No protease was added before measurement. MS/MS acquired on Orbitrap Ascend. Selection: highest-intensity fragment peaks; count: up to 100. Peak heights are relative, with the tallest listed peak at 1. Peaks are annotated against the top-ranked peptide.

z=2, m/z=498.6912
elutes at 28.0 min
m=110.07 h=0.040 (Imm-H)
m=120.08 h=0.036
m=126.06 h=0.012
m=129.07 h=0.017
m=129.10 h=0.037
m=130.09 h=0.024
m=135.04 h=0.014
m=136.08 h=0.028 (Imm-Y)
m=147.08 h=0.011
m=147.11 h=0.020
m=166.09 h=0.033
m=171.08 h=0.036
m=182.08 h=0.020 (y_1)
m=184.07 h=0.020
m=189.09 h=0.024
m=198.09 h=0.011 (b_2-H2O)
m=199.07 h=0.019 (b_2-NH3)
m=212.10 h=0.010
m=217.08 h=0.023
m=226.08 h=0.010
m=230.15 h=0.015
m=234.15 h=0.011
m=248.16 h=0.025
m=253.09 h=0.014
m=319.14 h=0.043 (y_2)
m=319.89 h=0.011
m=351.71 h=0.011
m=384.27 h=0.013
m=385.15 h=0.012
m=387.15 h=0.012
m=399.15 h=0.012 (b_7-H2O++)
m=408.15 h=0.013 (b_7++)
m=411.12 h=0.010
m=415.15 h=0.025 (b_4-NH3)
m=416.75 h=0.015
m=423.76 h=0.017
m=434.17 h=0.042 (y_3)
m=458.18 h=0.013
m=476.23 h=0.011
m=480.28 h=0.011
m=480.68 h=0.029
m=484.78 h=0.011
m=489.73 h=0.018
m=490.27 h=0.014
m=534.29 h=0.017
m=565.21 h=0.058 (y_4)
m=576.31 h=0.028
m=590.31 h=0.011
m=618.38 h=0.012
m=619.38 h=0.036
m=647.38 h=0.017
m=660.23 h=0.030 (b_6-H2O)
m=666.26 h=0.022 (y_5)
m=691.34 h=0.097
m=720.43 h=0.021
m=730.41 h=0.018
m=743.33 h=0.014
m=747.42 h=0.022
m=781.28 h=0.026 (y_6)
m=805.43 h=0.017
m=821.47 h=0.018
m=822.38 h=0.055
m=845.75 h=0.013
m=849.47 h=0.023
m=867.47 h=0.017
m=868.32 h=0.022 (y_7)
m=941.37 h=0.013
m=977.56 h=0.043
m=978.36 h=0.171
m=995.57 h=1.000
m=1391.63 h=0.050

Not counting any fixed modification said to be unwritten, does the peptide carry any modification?
No modification to report.

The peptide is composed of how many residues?
Residues: 8.

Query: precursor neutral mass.
995.368 Da; that is (m/z − 1.00728) times 2.

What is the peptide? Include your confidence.
1) QSDTMDHY (very strong, 99%)

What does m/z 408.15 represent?
Identity of m/z 408.15: b_7++ - the first 7 residues (QSDTMDH), charge 2+.

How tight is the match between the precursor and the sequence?
Error in ppm: +2.4 (calculated m/z 498.6900).

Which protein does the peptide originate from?
Acidic fibroblast growth factor intracellular-binding protein (FIBP, O43427), residues 53 to 60.